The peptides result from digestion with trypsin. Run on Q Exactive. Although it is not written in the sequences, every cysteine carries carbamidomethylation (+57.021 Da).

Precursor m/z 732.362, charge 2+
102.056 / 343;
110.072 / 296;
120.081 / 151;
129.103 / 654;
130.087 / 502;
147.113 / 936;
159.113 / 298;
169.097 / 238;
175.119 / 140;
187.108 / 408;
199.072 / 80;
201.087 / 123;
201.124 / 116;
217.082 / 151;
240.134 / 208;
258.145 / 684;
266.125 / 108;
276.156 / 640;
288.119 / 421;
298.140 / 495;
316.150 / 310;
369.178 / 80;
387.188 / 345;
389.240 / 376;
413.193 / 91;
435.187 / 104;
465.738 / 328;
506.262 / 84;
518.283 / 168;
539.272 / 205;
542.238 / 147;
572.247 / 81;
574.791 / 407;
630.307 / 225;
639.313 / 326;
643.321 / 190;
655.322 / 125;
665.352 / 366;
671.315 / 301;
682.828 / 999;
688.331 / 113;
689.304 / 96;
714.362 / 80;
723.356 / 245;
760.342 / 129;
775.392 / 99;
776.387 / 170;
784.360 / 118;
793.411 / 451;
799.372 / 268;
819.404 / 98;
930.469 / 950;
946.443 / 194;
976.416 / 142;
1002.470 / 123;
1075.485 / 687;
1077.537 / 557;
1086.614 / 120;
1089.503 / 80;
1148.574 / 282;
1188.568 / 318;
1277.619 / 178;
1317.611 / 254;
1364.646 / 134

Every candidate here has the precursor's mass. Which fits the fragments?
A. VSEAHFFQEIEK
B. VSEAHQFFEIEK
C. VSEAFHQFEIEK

C
In terms of matched b and y ions, the counts are 21 for A, 21 for B and 25 for C.

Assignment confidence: 99%
Annotation: 147.11 y1, 276.16 y2, 389.24 y3, 518.28 y4, 665.35 y5, 793.41 y6, 930.47 y7, 465.74 y7^2, 1077.54 y8, 539.27 y8^2, 1148.57 y9, 574.79 y9^2, 1277.62 y10, 639.31 y10^2, 1364.65 y11, 682.83 y11^2, 187.11 b2, 316.15 b3, 387.19 b4, 671.32 b6, 799.37 b7, 946.44 b8, 1075.49 b9, 1188.57 b10, 1317.61 b11, 129.10 y1-18, 130.09 y1-17, 258.15 y2-18, 775.39 y6-18, 776.39 y6-17, 630.31 y10-18^2, 169.10 b2-18, 298.14 b3-18, 369.18 b4-18, 159.11 a2, 643.32 a6, 723.36 precursor-18^2, 199.07 int SE-18, 201.09 int EA, 217.08 int SE, 266.13 int HQ, 288.12 int SEA, 413.19 int FHQ, 435.19 int SEAF, 542.24 int HQFE, 102.06 imm. E, 110.07 imm. H, 120.08 imm. F